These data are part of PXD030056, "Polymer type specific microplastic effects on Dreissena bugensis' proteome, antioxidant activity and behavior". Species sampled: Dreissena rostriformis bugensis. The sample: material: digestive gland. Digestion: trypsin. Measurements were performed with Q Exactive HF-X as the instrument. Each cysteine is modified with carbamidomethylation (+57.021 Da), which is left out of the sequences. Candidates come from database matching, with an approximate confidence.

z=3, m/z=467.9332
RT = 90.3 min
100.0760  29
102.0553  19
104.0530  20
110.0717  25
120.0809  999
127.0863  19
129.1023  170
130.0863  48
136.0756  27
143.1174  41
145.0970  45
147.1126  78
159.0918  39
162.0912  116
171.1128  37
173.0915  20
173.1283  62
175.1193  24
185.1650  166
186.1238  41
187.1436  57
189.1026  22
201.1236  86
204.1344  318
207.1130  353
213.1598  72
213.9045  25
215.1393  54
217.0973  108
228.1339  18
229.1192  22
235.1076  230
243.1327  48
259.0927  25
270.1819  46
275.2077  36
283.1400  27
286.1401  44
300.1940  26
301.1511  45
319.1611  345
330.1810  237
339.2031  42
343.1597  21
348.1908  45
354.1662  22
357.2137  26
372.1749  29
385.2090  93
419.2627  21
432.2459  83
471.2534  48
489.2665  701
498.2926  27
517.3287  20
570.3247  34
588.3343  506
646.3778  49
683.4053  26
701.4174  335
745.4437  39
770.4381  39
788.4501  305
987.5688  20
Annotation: y1 +K at 147.1126, y2 +K at 275.2077, y4 +LE at 517.3287, y5 +E at 646.3778, y6 +V at 745.4437, y8 +EL at 987.5688, b2 +AT at 173.0915, y1-H2O at 129.1023, y1-NH3 at 130.0863, a2 at 145.0970, imm(E) at 102.0553
Call: ATIEELVELEKK (high)
Modifications: none
Molecular formula: C62H108N14O22
Precursor error: +1.1 ppm
Backbone bonds with an ion: 7 of 11
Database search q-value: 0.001